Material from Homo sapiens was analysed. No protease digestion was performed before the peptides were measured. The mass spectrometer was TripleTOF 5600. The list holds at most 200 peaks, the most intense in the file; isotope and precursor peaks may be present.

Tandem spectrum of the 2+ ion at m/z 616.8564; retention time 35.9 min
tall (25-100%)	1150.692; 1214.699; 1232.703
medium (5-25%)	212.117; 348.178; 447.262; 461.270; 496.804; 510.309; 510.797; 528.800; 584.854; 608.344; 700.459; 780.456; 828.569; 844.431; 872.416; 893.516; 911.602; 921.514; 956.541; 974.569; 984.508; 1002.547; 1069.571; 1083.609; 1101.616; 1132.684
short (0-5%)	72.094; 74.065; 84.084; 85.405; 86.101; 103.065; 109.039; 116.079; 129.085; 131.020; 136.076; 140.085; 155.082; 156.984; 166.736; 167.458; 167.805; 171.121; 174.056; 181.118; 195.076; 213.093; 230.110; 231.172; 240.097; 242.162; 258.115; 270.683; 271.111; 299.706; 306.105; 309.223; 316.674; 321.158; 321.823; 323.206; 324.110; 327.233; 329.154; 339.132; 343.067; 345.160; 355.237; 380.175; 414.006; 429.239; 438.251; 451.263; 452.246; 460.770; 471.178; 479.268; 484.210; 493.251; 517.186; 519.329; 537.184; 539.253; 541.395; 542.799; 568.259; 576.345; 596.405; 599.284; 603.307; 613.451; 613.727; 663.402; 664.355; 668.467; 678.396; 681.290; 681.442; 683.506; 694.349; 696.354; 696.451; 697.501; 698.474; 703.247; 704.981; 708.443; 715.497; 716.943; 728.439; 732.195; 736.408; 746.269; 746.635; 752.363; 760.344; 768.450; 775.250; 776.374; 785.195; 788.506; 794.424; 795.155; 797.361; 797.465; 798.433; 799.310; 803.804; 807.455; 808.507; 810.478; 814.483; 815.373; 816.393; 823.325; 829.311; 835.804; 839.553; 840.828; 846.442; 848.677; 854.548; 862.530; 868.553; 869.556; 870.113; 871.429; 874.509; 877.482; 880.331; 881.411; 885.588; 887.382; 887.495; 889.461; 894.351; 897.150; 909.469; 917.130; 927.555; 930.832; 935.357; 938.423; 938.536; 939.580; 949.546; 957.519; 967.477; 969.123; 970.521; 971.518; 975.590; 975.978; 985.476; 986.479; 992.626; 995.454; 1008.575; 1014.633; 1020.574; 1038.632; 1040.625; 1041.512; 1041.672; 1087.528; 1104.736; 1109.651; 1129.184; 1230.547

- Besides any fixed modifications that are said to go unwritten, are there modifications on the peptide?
  Yes, it carries oxidation on M3.

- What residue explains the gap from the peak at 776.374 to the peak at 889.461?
  The match is leucine or isoleucine (L/I): gap 113.087, residue mass 113.084.

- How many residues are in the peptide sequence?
  Residues: 10.

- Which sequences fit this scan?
  QEM(+15.99)KSRILVI (99%)

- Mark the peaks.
  y2 at 231.17; b2-H2O at 240.10; b6-NH3^2 at 380.18; b9-NH3^2 at 542.80; p-NH3^2 at 608.34; y5 at 613.45; b6 at 776.37; y7 at 828.57; b7 at 889.46; b8 at 1002.55; b9-H2O at 1083.61; b9 at 1101.62; p at 1232.70

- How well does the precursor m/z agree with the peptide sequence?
  The error is +1.9 ppm, given a calculated m/z of 616.8552.